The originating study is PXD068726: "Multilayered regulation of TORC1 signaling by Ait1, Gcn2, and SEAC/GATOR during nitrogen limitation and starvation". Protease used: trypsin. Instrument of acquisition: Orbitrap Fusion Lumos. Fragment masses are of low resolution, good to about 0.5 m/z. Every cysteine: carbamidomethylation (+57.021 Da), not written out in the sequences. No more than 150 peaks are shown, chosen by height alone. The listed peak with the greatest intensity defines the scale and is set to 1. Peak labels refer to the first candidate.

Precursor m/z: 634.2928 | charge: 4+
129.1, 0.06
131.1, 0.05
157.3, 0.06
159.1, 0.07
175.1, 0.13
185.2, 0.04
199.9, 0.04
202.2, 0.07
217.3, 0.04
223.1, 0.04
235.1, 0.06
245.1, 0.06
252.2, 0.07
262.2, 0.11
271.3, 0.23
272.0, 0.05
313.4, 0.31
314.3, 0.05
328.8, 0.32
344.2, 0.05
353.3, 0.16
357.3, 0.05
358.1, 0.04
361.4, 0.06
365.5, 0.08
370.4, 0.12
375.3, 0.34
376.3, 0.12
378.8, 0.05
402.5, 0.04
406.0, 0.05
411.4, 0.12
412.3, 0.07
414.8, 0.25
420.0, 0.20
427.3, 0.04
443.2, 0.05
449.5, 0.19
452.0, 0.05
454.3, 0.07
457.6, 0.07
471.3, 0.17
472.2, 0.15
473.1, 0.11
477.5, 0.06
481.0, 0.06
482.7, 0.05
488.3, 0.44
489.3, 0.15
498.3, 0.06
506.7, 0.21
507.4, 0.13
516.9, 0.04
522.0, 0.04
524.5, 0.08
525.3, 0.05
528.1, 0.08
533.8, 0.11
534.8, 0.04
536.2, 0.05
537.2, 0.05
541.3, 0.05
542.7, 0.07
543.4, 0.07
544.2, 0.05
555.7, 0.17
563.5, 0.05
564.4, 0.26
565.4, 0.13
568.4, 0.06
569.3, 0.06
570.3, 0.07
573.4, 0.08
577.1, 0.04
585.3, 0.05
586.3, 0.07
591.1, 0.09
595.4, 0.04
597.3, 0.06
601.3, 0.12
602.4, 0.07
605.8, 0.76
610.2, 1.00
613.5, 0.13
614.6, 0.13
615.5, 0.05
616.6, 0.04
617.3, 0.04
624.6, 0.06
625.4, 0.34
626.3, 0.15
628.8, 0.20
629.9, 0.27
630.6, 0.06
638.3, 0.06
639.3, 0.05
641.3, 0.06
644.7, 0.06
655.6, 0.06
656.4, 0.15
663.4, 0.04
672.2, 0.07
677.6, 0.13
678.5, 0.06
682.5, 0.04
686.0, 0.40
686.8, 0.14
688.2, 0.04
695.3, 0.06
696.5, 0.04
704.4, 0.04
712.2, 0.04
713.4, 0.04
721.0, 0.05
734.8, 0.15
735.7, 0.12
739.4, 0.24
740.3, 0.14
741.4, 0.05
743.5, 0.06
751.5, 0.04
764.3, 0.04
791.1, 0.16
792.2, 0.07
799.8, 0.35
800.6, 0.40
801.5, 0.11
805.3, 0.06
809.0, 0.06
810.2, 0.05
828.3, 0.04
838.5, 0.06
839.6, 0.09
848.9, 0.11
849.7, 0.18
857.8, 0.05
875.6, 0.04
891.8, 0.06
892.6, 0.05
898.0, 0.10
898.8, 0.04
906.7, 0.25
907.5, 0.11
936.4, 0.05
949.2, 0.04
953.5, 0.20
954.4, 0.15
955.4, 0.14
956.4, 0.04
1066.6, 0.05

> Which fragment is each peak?
y1 175.1, y2 262.2, y3 375.3, y4 488.3, y5 625.4, y6 739.4, y6²⁺ 370.4, y7 838.5, y8 953.5, y9 1066.6, y10²⁺ 591.1, b4 541.3, b4²⁺ 271.3, b5 656.4, b5²⁺ 328.8, b6 713.4, b7²⁺ 414.8, b9²⁺ 555.7, b10²⁺ 613.5, b12²⁺ 734.8, b14²⁺ 848.9, y4-NH3 471.3, b6-H2O 695.3, b8-H3PO4²⁺ 449.5, b9-H3PO4²⁺ 506.7, b10-H3PO4²⁺ 564.4, b11-H3PO4²⁺ 628.8, b12-H3PO4²⁺ 686.0, b14-H3PO4²⁺ 799.8, b16-H3PO4²⁺ 906.7, a1 129.1, y5²⁺ or b2 313.4, y9²⁺ or b14-H3PO4³⁺ 533.8, precursor-H3PO4⁴⁺ 610.2, precursor-H2O⁴⁺ 629.9, y3 isotope 376.3, y4 isotope 489.3, y5 isotope 626.3, y6 isotope 740.3, y8 isotope 954.4

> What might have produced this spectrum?
RRLDDGDS[Phospho]DDENLDVNHIISR
Confidence: firm

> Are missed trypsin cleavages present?
Missed cleavage count: 2; located after R1 and R2.

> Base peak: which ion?
At m/z 610.2: precursor-H3PO4⁴⁺, corresponding to the whole peptide after loss of phosphoric acid.

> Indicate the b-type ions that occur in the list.
b4, b5, b6, b7, b9, b10, b12 and b14.